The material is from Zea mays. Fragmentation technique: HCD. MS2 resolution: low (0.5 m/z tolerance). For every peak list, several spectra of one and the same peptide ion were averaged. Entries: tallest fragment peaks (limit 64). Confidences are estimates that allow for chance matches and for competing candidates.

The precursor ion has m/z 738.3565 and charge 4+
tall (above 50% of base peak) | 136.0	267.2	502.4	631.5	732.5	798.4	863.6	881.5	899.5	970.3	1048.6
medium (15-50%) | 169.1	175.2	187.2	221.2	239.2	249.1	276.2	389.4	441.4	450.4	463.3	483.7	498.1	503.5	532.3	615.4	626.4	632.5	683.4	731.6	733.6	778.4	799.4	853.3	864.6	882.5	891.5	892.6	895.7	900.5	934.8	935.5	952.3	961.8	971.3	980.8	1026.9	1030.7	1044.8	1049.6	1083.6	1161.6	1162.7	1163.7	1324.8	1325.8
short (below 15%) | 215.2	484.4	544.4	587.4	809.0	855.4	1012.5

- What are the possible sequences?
  HEPVYGDTIAYNEHYLGQMTELLTR
Posterior probability: 0.99

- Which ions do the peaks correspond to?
  136.0 -> Y immonium; 175.2 -> y1; 239.2 -> a2; 267.2 -> b2; 276.2 -> y2; 389.4 -> y3; 450.4 -> b8++; 463.3 -> b4; 484.4 -> y4-H2O; 502.4 -> y4; 503.5 -> y4 iso1; 626.4 -> b5; 631.5 -> y5; 632.5 -> y5 iso1; 683.4 -> b6; 731.6 -> y12++; 732.5 -> y6; 733.6 -> y6 iso1; 798.4 -> b7; 799.4 -> b7 iso1; 853.3 -> y14++; 863.6 -> y7; 864.6 -> y7 iso1; 881.5 -> b8-H2O; 882.5 -> b8-H2O iso1; 895.7 -> b15++ or y23+++; 899.5 -> b8; 900.5 -> b8 iso1; 934.8 -> y15++; 952.3 -> b16++; 970.3 -> y16++; 980.8 -> b17++; 1012.5 -> b9; 1026.9 -> y17++; 1030.7 -> y9-H2O; 1044.8 -> b18++; 1048.6 -> y9; 1049.6 -> y9 iso1; 1083.6 -> b10; 1161.6 -> y10; 1162.7 -> y10 iso1; 1324.8 -> y11; 1325.8 -> y11 iso1